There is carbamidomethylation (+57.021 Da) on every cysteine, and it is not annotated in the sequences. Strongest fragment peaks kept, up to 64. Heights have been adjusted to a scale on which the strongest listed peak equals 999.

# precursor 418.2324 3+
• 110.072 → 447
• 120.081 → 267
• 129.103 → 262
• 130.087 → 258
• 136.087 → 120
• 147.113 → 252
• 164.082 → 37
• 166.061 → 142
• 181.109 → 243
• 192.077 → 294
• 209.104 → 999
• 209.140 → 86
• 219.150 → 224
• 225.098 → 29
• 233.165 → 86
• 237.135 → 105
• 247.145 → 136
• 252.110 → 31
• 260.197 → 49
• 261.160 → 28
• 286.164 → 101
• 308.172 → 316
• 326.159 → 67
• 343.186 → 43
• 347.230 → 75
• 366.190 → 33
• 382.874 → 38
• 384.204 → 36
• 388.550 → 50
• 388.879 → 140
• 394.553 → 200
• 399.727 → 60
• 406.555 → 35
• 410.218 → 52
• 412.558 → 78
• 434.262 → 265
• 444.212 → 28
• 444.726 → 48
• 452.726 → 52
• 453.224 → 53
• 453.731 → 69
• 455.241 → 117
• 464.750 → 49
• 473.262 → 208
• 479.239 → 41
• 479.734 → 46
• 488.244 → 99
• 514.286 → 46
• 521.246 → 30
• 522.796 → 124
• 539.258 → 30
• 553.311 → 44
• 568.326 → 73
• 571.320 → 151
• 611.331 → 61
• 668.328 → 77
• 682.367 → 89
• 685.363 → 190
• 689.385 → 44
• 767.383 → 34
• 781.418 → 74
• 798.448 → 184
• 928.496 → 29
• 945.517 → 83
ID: AHVFLNHSSLK
Match confidence: 99%
Runners-up: nothing close
Modifications: none
Chemical formula: C57H89N17O15
Calculated mass: 1251.6724 Da
Precursor error: +2.4 ppm
Intensity explained: 82%
Bond coverage: 10 of 10
Source protein: Long-chain fatty acid transport protein 6 (SLC27A6, Q9Y2P4)
Organism: Homo sapiens
Explained peaks:
• 110.072 → 447 imm H
• 120.081 → 267 imm F
• 129.103 → 262 y1-H2O
• 130.087 → 258 y1-NH3
• 136.087 → 120 ?
• 147.113 → 252 y1
• 164.082 → 37 ?
• 166.061 → 142 ?
• 181.109 → 243 a2
• 192.077 → 294 ?
• 209.104 → 999 b2
• 209.140 → 86 int. HV-CO
• 219.150 → 224 int. VF-CO
• 225.098 → 29 int. HS
• 233.165 → 86 int. FL-CO
• 237.135 → 105 int. HV
• 247.145 → 136 int. VF
• 252.110 → 31 int. NH
• 260.197 → 49 y2
• 261.160 → 28 int. FL
• 286.164 → 101 y5 2+
• 308.172 → 316 b3
• 326.159 → 67 ?
• 343.186 → 43 y6 2+
• 347.230 → 75 y3
• 366.190 → 33 ?
• 382.874 → 38 ?
• 384.204 → 36 int. HVF
• 388.550 → 50 ?
• 388.879 → 140 ?
• 394.553 → 200 y10 3+
• 399.727 → 60 y7 2+
• 406.555 → 35 ?
• 410.218 → 52 b7 2+
• 412.558 → 78 precursor-NH3 3+
• 434.262 → 265 y4
• 444.212 → 28 ?
• 444.726 → 48 b8-H2O 2+
• 452.726 → 52 ?
• 453.224 → 53 ?
• 453.731 → 69 b8 2+
• 455.241 → 117 b4
• 464.750 → 49 y8-NH3 2+
• 473.262 → 208 y8 2+
• 479.239 → 41 ?
• 479.734 → 46 ?
• 488.244 → 99 b9-H2O 2+
• 514.286 → 46 y9-NH3 2+
• 521.246 → 30 ?
• 522.796 → 124 y9 2+
• 539.258 → 30 ?
• 553.311 → 44 y5-H2O
• 568.326 → 73 b5
• 571.320 → 151 y5
• 611.331 → 61 ?
• 668.328 → 77 ?
• 682.367 → 89 b6
• 685.363 → 190 y6
• 689.385 → 44 ?
• 767.383 → 34 ?
• 781.418 → 74 y7-NH3
• 798.448 → 184 y7
• 928.496 → 29 y8-NH3
• 945.517 → 83 y8

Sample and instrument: Sampled organism(s): Homo sapiens. Note that fragmentation was by HCD.